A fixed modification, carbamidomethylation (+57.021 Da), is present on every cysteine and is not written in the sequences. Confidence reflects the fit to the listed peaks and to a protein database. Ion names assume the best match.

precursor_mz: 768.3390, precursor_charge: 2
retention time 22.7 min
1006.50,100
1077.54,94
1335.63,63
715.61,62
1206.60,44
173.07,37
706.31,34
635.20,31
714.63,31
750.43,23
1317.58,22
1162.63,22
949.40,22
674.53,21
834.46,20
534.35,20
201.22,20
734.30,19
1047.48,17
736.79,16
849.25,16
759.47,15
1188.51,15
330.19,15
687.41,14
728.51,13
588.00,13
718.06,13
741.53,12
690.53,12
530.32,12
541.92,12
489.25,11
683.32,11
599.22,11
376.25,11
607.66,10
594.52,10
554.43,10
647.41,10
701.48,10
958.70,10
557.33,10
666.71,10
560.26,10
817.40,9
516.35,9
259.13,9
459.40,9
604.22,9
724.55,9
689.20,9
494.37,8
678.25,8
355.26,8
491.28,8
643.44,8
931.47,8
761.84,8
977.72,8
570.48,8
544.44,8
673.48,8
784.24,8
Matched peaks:
534.35 y4+
635.20 y5+
706.31 y6+
834.46 y7+
949.40 y8+
1006.50 y9+
1077.54 y10+
1206.60 y11+
1335.63 y12+
201.22 b2+
330.19 b3+
459.40 b4+
530.32 b5+
817.40 y7-NH3+
931.47 y8-H2O+
1317.58 y12-H2O+
173.07 a2+
759.47 precursor-H2O++
Peptide matches: {"SLEEAGDQATEEEK": "secure"}
Mods: none
Calculated mass: 1534.6635 Da
Mass error: -0.0 ppm
Explained intensity: 49%
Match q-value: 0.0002
Observed mass: 1534.663 Da
Stretches of unproven order: S1-L2, E11-K14

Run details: The sample: run type: fraction series; organism: Candidatus Nanohaloarchaeum antarcticus with Halorubrum lacusprofundi (enrichment co-culture); material: cells (whole cell protein extract); extract: SDS-PAGE gel slice, in-gel trypsin digest; fraction: gel slice 95-175 kDa. The protease here was trypsin. Data were collected on Orbitrap Fusion Lumos. Fragments were measured at unit resolution, so match them within 0.5 m/z.